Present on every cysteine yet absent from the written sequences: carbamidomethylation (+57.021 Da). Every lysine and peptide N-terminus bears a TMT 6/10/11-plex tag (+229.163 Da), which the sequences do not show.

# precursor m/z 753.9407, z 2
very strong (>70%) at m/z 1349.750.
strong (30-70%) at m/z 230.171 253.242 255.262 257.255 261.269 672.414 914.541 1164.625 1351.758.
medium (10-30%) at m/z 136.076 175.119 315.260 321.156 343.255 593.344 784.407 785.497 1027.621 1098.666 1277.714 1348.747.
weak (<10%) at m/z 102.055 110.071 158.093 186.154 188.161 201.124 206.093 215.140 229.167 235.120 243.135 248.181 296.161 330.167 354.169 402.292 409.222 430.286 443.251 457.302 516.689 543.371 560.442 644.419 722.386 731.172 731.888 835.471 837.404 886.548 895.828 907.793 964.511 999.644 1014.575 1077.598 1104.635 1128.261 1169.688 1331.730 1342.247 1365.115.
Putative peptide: LSLELEIAAYR (prob. 0.99)
Formula: C66[13C]4H116N15[15N]O20 | Monoisotopic mass: 1505.8656 Da | Precursor mass error: +0.8 ppm | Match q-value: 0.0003
Peak annotations: y1 +R = 175.119, y3 +AY = 409.222, y5 +IA = 593.344, y6 +E = 722.386, y7 +L = 835.471, y8 +E = 964.511, y9 +L = 1077.598, y10 +S = 1164.625, b1 +L = 343.255, b2 +S = 430.286, b3 +L = 543.371, b4 +E = 672.414, b5 +L = 785.497, b6 +E = 914.541, b7 +I = 1027.621, b8 +A = 1098.666, b9 +A = 1169.688, y1-NH3 = 158.093, y2-NH3 = 321.156, a1 = 315.260, a2 = 402.292, a4 = 644.419, a6 = 886.548, internal-SLE = 330.167, internal-SLEL = 443.251, immonium E = 102.055, immonium Y = 136.076, whole tag = 230.171

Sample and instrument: Source species: Mytilus galloprovincialis. Recorded for this sample: run type: fraction series; material: gills; mixed conditions: control, solvent control (acetone) and TDCPP 10 µg/L at 7 and 28 days; extract: high pH reversed-phase peptide fraction; fraction: fraction 5. Proteins were subjected to digestion with trypsin. The instrument was LTQ Orbitrap Elite.